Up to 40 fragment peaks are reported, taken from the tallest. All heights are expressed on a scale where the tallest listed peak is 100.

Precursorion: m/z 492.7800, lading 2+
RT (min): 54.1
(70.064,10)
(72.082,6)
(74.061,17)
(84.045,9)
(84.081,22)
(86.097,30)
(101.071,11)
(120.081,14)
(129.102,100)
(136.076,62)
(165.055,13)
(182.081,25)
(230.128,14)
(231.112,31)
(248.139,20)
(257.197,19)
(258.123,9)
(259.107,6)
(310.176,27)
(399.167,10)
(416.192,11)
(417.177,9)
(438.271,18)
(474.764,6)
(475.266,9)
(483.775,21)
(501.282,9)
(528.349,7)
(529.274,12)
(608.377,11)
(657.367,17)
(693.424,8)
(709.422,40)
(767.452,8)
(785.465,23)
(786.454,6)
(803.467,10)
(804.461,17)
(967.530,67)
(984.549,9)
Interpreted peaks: {"y1": 182.081, "y2": 310.176, "y3": 438.271, "y5": 608.377, "y6": 709.422, "b2-18": 258.123, "b2-17": 259.107, "b4-18": 416.192, "b4-17": 417.177, "b5-18": 529.274, "b6-18": 657.367, "b7-18": 785.465, "b7-17": 786.454, "a1": 101.071, "a2": 248.139, "p-18^2": 483.775, "p": 984.549, "internal KK": 257.197, "imm(T)": 74.061, "imm(Q-17)": 84.045, "imm(K-17)": 84.081, "imm(L/I)": 86.097, "imm(F)": 120.081, "imm(Y)": 136.076}
Matches:
1) QFTGIKKY | almost certain
Modifications: none; Chemical formula: C47H73N11O12; Precursor mass error: +1.5 ppm; Matched intensity: 58%; Backbone bonds with an ion: 5 of 7; Source protein: ATP synthase F(0) complex subunit k, mitochondrial (ATP5MK, Q96IX5); Residues: 11-18; Neutral mass: 983.545 Da

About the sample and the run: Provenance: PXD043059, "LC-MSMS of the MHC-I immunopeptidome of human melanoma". Sample from Homo sapiens. The sample: extract: MHC class I immunoprecipitated peptides. Digestion enzyme: none used. The mass spectrometer was orbitrap.